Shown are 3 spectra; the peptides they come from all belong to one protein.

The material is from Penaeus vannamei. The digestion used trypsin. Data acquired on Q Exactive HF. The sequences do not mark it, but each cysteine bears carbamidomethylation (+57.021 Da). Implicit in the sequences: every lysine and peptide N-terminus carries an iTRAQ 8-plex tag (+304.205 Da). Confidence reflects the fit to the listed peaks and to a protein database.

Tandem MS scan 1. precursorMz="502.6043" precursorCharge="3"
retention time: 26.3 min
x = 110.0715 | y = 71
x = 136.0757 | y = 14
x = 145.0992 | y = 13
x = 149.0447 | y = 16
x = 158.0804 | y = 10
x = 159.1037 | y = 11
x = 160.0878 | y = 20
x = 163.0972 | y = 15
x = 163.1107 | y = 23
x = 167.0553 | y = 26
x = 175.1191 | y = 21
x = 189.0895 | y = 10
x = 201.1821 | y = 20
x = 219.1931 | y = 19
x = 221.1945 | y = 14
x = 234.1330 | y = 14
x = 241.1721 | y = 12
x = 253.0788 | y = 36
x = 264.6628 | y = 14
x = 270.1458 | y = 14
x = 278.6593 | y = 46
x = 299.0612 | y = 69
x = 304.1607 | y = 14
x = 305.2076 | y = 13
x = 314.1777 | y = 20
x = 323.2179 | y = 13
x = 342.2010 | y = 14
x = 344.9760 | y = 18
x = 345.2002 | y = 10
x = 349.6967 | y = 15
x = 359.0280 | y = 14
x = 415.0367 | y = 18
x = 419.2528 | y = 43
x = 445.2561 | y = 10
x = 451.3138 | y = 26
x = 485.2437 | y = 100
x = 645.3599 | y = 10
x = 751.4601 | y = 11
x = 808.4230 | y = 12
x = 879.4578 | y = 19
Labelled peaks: {"175.12": "y1", "304.16": "y2", "645.36": "y5", "808.42": "y6", "879.46": "y7", "419.25": "b1", "278.66": "b2++", "314.18": "b3++", "349.70": "b4++", "270.15": "b2-NH3++", "342.20": "VLE internal", "110.07": "imm(H)", "136.08": "imm(Y)"}
Proposed sequence: NHAAYVLEER (99%)

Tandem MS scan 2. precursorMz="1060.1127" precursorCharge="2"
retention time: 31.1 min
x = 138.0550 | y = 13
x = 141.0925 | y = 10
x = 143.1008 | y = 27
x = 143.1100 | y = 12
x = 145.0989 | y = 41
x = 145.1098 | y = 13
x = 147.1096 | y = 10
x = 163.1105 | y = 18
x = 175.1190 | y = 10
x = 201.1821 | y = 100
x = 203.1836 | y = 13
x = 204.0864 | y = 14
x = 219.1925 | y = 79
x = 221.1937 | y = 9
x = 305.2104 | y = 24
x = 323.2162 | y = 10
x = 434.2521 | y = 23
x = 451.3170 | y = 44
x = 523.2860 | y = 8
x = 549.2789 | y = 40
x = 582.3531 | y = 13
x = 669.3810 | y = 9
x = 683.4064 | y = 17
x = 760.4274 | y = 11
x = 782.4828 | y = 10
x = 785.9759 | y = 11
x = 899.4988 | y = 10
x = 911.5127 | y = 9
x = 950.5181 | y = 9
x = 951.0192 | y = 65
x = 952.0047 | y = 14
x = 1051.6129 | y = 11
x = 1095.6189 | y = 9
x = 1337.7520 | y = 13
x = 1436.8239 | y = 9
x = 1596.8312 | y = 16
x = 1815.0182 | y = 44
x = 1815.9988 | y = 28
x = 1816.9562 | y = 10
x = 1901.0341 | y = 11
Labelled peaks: {"451.32": "y1", "582.35": "y2", "683.41": "y3", "782.48": "y4", "911.51": "y5", "785.98": "y8++", "434.25": "b1", "549.28": "b2", "1095.62": "b4", "1337.75": "b6", "669.38": "b6++", "1436.82": "b7", "760.43": "b8-H2O++", "1051.61": "precursor-NH3++", "305.21": "cleaved tag"}
Proposed sequence: EDNKLEVTMK (99%)

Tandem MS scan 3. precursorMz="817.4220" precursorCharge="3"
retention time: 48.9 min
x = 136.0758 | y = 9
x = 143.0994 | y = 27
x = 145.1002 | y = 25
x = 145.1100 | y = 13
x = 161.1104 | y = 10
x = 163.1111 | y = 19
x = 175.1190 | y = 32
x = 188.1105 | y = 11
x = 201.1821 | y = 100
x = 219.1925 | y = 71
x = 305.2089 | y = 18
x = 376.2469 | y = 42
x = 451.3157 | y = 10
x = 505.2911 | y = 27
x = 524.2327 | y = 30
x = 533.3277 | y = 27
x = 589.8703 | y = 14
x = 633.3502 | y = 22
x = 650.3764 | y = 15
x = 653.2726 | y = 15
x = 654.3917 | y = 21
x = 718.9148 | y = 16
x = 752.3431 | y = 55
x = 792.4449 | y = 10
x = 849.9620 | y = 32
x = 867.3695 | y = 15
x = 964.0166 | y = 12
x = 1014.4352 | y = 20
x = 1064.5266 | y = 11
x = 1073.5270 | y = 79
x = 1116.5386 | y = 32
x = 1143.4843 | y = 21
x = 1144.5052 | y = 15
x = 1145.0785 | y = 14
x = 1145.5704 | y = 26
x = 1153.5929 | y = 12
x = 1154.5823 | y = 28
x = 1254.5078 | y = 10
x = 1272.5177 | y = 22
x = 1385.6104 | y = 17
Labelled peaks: {"175.12": "y1", "524.23": "y4", "653.27": "y5", "752.34": "y6", "867.37": "y7", "1014.44": "y8", "1143.48": "y9", "1272.52": "y10", "1385.61": "y11", "376.25": "b1", "505.29": "b2", "633.35": "b3", "533.33": "b4++", "589.87": "b5++", "654.39": "b6++", "718.91": "b7++", "792.44": "b8++", "849.96": "b9++", "964.02": "b11++", "1254.51": "y10-H2O", "1064.53": "b13-NH3++"}
Proposed sequence: AEQKLEEFDVEMSMR (99%)

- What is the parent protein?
  Peptidase M3A/M3B catalytic domain-containing protein (C7M84_019277, A0A3R7PE80).

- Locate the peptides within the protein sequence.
  AEQKLEEFDVEMSMR (89-103), EDNKLEVTMK (199-208), NHAAYVLEER (262-271).

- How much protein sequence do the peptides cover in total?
  5% (35 of 667 residues).